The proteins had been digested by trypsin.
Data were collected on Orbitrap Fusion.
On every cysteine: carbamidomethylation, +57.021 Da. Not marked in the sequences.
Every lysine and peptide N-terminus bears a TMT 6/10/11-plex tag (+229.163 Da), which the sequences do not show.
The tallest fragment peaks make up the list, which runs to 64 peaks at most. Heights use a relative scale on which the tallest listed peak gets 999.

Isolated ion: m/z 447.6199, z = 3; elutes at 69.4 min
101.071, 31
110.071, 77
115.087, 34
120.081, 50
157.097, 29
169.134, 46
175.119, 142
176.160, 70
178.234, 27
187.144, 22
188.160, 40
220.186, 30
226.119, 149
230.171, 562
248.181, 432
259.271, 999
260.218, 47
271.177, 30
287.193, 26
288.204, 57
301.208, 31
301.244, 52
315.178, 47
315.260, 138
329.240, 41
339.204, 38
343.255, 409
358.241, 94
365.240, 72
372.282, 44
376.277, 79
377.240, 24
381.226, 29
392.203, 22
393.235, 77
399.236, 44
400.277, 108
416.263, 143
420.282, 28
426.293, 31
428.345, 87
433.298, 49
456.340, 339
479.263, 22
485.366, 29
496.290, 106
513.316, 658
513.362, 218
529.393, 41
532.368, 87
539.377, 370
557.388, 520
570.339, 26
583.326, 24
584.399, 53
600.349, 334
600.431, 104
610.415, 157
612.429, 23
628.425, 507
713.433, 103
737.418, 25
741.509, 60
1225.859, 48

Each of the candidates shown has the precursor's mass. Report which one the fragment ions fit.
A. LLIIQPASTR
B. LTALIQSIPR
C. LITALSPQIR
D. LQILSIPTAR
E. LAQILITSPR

C = LITALSPQIR.

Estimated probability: 0.99
Labelled peaks: y1+ (175.119), y2+ (288.204), y3+ (416.263), y4+ (513.316), y5+ (600.349), y6+ (713.433), b1+ (343.255), b2+ (456.340), b3+ (557.388), b4+ (628.425), b5+ (741.509), y2-NH3+ (271.177), y3-NH3+ (399.236), y4-NH3+ (496.290), y5-NH3+ (583.326), b3-H2O+ (539.377), b4-H2O+ (610.415), a1+ (315.260), a2+ (428.345), a3+ (529.393), a4+ (600.431), int(PQ) (226.119), int(PQI) (339.204), imm(Q) (101.071), intact tag (230.171)